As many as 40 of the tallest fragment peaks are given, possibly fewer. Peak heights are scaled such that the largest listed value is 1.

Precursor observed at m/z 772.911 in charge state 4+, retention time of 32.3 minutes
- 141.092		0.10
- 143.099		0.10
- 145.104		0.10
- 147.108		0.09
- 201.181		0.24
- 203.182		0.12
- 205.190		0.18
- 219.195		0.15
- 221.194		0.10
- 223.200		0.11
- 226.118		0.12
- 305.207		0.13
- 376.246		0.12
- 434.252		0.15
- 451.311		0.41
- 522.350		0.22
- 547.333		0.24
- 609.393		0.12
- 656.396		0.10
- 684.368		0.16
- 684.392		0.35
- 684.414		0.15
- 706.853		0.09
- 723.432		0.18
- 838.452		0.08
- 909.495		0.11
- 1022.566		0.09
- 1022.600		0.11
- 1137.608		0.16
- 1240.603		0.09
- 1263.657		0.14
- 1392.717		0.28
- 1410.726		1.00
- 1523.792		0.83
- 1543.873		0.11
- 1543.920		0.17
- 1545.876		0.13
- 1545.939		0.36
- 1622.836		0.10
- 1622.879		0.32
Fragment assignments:
451.311 y1
522.350 y2
609.393 y3
723.432 y4
838.452 y5
1240.603 y9
434.252 b1
547.333 b2
684.392 b3
909.495 b5
1022.600 b6
1137.608 b7
1410.726 b10
1523.792 b11
1622.879 b12
1263.657 b9-H2O
1392.717 b10-H2O
656.396 a3
226.118 int PQ
Possible sequences: {"(itraq8)-EIHPQIDGSEIVLLTDGEDNSAK(itraq8)": "high"}
Theoretical neutral mass: 3087.6185 Da
Explained intensity: 63%
Cleavages seen: 15 of 22
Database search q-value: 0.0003
Precursor neutral mass: 3087.615 Da
Residues whose order the peaks leave open: P4-Q5, G8-E10, T15-E18

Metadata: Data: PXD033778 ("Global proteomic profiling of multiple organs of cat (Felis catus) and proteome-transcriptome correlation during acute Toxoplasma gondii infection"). Organism: Felis catus. The digestion used trypsin. Measurements were performed with TripleTOF 5600 as the instrument.